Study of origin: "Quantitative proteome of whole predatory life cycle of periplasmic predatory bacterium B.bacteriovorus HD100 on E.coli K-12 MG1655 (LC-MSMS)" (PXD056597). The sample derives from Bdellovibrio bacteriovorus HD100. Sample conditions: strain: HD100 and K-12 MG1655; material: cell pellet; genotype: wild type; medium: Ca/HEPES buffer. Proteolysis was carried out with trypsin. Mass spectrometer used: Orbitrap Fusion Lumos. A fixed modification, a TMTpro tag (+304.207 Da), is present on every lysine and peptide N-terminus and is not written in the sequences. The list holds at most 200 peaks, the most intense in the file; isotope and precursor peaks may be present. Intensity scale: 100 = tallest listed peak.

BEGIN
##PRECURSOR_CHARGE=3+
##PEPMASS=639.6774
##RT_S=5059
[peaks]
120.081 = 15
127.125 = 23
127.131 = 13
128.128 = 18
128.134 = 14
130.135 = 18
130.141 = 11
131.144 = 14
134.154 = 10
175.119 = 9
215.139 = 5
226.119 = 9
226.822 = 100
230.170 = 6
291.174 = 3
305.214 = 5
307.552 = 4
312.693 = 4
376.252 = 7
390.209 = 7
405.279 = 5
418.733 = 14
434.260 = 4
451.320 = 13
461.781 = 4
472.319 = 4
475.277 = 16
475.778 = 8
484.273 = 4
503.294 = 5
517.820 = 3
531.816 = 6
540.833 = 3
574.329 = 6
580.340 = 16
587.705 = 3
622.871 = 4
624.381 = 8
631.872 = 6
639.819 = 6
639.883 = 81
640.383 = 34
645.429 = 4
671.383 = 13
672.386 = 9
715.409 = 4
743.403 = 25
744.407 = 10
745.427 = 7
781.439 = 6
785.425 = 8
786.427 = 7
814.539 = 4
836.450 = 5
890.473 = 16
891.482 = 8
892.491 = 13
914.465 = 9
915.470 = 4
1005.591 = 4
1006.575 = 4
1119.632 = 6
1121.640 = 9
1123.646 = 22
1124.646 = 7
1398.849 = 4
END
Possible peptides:
1. AFGYFLENPAISQR, probability 99%
Modifications: only the fixed ones; Elemental formula: C83[13C]7H134N20[15N]2O24; Cleavages seen: 11 of 13; From protein: Uncharacterized protein (Bd0768, Q6MPS4); Location: 385-398; Organism: Bdellovibrio bacteriovorus; Stretches of unproven order: F2-G3, S12-Q13
Assignments:
175.119 y1
390.209 y3
503.294 y4
574.329 y5
671.383 y6
785.425 y7
914.465 y8
376.252 b1
580.340 b3
743.403 b4
890.473 b5
715.409 a4
120.081 imm. F
305.214 tag ion
127.125 reporter
127.131 reporter
128.128 reporter
128.134 reporter
130.135 reporter
130.141 reporter
131.144 reporter
134.154 reporter
672.386 y6 iso1
744.407 b4 iso1
786.427 y7 iso1
891.482 b5 iso1
915.470 y8 iso1